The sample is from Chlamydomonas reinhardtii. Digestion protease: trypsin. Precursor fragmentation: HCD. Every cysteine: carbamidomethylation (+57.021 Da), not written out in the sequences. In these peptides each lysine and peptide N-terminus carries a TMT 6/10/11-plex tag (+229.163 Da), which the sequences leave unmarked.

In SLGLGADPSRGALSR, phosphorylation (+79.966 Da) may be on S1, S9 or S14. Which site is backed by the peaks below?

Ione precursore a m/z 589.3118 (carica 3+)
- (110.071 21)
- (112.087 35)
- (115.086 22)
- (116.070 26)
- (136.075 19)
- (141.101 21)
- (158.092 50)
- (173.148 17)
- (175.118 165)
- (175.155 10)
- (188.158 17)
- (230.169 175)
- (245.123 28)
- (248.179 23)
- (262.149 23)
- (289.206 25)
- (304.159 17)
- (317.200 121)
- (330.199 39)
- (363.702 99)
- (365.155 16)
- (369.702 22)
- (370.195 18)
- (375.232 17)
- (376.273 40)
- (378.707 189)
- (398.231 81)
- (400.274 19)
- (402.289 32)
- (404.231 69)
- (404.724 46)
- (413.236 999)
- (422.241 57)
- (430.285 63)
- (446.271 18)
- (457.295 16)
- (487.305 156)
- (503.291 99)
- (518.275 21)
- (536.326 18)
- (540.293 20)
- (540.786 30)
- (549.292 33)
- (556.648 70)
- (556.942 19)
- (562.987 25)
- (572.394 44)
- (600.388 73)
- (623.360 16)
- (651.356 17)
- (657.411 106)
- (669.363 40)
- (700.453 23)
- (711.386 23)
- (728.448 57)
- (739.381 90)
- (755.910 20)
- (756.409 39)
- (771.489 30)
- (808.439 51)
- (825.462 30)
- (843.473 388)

SLGLGADPS[Phospho]RGALSR, modified at S9. The fragment evidence, y2+ at 262.149, y6++ at 330.199 and y5+ at 503.291, agrees with S9 but not with S14. S9 accounts for b1+ at 317.200, b3+ at 487.305 and b5+ at 657.411, which S1 cannot do.

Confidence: confident
Marked peaks: y1+ (175.12), y2+ (262.15), y3+ (375.23), y4+ (446.27), y5+ (503.29), y6++ (330.20), b1+ (317.20), b2+ (430.29), b3+ (487.31), b4+ (600.39), b5+ (657.41), b6+ (728.45), b7+ (843.47), y1-NH3+ (158.09), y2-NH3+ (245.12), y8-H3PO4++ (413.24), b7-H2O+ (825.46), a1+ (289.21), a2+ (402.29), a4+ (572.39), a6+ (700.45), precursor-H3PO4+++ (556.65), imm(R-NH3) (112.09), whole tag (230.17)